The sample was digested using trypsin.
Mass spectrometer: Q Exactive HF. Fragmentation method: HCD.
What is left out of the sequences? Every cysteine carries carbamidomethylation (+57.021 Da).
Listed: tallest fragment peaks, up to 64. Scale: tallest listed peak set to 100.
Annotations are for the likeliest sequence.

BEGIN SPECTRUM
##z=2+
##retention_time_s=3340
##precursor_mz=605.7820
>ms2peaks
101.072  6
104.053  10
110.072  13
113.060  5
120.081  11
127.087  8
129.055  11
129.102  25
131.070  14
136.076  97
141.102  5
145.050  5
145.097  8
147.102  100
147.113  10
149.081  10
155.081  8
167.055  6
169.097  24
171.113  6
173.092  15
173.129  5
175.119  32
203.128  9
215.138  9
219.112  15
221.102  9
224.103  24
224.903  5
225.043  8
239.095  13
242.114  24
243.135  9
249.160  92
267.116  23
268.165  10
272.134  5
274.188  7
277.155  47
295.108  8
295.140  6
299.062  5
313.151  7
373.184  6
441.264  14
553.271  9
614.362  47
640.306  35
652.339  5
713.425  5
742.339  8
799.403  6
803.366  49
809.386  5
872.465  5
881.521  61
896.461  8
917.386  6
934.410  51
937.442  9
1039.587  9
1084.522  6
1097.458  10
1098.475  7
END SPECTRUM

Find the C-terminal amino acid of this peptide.
R, that is, arginine.

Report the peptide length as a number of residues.
Its length is 9 residues.

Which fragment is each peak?
Y immonium (136.076) | a_2 (249.160) | y_7 (934.410) | y_6 (803.366) | b_2 (277.155) | y_5 (640.306) | y_1 (175.119) | M immonium (104.053) | y_4 (553.271) | y_7-17 (917.386) | y_3-17 (373.184) | y_2-17 (272.134)

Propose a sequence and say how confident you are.
LYMYSYTNR - 0.99

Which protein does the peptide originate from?
Central apparatus associated protein C1a-34 (CHLRE_06g256450v5, Q45QX4), residues 141 to 149.